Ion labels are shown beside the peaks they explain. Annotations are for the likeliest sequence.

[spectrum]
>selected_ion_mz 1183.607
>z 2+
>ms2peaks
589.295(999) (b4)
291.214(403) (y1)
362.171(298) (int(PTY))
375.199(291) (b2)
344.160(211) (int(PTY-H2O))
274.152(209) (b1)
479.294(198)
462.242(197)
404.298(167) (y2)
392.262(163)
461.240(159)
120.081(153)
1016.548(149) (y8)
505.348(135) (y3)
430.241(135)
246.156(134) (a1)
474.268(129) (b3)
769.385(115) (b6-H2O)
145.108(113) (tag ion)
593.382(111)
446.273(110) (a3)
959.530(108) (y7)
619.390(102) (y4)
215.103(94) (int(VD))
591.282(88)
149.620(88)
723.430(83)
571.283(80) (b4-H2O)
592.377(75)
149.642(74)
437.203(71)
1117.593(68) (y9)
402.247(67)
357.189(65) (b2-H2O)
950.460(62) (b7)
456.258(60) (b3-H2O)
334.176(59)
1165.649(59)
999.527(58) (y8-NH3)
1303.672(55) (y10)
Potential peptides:
1) (itraq4)-ETVDPTYLWTGPNENTLK(itraq4)	99%
Bonds covered: 13 of 17
Source protein: Zona pellucida-binding protein 2 (Zpbp2, Q6X786)
Protein positions: 63-80

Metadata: Sample source (organism): Mus musculus. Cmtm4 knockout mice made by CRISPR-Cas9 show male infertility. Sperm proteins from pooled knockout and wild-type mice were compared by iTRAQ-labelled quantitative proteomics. Sample conditions: material: sperm; itraq mix: Cmtm4 knockout and wild type. Protease used: trypsin. Data were collected on Q Exactive.